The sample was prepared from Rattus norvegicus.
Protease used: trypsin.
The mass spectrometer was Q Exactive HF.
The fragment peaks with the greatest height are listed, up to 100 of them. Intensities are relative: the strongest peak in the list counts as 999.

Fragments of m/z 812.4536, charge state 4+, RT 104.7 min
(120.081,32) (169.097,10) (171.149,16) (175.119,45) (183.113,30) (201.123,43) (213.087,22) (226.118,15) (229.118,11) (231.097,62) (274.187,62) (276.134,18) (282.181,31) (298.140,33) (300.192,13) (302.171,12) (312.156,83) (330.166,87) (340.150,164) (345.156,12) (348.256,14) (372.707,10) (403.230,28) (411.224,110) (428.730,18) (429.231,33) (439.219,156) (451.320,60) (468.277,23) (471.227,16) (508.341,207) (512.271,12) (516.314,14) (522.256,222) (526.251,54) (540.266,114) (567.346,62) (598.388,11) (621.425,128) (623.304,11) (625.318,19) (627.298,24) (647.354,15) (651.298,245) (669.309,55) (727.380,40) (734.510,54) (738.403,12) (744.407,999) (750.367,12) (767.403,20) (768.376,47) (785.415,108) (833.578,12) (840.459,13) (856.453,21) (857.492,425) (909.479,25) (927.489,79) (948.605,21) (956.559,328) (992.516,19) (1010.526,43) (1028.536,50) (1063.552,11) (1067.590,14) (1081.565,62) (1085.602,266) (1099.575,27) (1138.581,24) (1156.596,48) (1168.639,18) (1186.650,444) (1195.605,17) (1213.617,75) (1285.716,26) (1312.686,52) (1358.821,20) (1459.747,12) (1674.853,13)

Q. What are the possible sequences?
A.
  [TMTpro]-YVW[Dioxidation]AATAGGVFQSITPAEIDVIIGK[TMTpro]: 90%

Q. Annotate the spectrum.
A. 451.320 = y1, 508.341 = y2, 621.425 = y3, 734.510 = y4, 833.578 = y5, 948.605 = y6, 1358.821 = y10, 468.277 = b1, 567.346 = b2, 785.415 = b3, 856.453 = b4, 927.489 = b5, 1028.536 = b6, 1099.575 = b7, 1156.596 = b8, 1213.617 = b9, 1312.686 = b10, 1459.747 = b11, 1674.853 = b13, 767.403 = b3-H2O, 909.479 = b5-H2O, 1010.526 = b6-H2O, 1081.565 = b7-H2O, 1138.581 = b8-H2O, 1195.605 = b9-H2O, 298.140 = int PAE, 302.171 = int SIT, 411.224 = int PAEI, 526.251 = int PAEID, 625.318 = int PAEIDV, 120.081 = imm. F

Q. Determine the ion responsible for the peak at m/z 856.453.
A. Ion b4 is the peak at m/z 856.453: the first 4 residues (YVWA), charge 1+.

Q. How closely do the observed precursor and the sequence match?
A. The error is +0.6 ppm relative to the theoretical m/z of 812.4531.